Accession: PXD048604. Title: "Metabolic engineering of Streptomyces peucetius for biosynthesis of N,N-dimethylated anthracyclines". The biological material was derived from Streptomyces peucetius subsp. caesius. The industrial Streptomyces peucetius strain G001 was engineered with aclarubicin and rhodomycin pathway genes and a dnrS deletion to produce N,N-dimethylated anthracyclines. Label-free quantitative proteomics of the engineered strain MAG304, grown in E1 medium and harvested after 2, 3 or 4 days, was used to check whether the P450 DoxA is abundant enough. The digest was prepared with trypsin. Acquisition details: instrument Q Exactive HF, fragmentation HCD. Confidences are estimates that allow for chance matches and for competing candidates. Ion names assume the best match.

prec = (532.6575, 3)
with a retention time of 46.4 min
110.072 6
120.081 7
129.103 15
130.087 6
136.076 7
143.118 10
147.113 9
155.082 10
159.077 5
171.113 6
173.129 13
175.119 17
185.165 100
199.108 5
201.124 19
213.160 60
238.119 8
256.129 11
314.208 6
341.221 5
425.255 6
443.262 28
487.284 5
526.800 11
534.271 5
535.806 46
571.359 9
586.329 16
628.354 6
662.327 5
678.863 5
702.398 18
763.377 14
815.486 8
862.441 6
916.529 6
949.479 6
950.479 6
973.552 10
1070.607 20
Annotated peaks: y1 (147.113); y5 (443.262); y6 (571.359); y7 (702.398); y8 (815.486); y9 (916.529); y10 (973.552); y10(2+) (487.284); y11 (1070.607); y11(2+) (535.806); y12(2+) (586.329); b2 (213.160); y1-H2O (129.103); y1-NH3 (130.087); y2-NH3 (201.124); y11-H2O(2+) (526.800); a2 (185.165); int(PG) (155.082); int(GT) (159.077); int(TP-CO) (171.113); int(TP) (199.108); int(TPG-H2O) (238.119); int(TPG) (256.129); int(IVT) (314.208); int(PGTIMK) (628.354)
Putative peptide: LVIVTPGTIMKPGAAK, very strong, 99%
Formula: C73H130N18O19S
Calculated monoisotopic mass: 1594.9480 Da
Precursor mass error: +1.6 ppm
Intensity explained: 79%
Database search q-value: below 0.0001